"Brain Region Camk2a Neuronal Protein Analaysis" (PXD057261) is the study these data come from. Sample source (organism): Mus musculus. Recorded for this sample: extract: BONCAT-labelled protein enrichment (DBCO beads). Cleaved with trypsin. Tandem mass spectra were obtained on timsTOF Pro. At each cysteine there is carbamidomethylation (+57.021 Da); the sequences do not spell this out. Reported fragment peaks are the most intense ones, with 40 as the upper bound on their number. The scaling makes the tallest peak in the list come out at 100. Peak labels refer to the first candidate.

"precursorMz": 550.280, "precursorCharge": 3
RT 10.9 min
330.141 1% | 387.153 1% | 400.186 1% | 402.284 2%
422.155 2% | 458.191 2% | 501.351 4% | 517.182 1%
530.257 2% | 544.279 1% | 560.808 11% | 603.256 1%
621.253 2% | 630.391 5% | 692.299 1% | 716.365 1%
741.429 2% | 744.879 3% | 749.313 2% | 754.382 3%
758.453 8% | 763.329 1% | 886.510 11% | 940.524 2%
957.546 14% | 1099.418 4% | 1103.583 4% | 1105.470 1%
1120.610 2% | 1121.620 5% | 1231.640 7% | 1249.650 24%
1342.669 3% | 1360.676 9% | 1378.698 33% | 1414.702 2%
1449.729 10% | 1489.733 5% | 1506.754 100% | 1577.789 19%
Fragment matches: {"int GAEE": 387.153, "b5": 400.186, "y3": 402.284, "int EEY": 422.155, "y4": 501.351, "parent-18(3+)": 544.279, "y9(2+)": 560.808, "y5": 630.391, "y12-18(2+)": 716.365, "y6-17": 741.429, "y13-18(2+)": 744.879, "y6": 758.453, "b8": 763.329, "y7": 886.510, "y8-17": 940.524, "y8": 957.546, "y9-17": 1103.583, "y9": 1120.610, "y10-18": 1231.640, "y10": 1249.650, "y11-18": 1360.676, "y11": 1378.698, "y12": 1449.729, "y13-17": 1489.733, "y13": 1506.754, "y14": 1577.789}
Shortlist:
1. AAGAEEYAQQEVVKR, 99%
Modifications: none
Formula: C70H113N21O25
Monoisotopic mass: 1647.8216 Da
Protein's organism: Mus musculus
Observed mass: 1647.818 Da
Order not fixed by the main ion series: V13-R15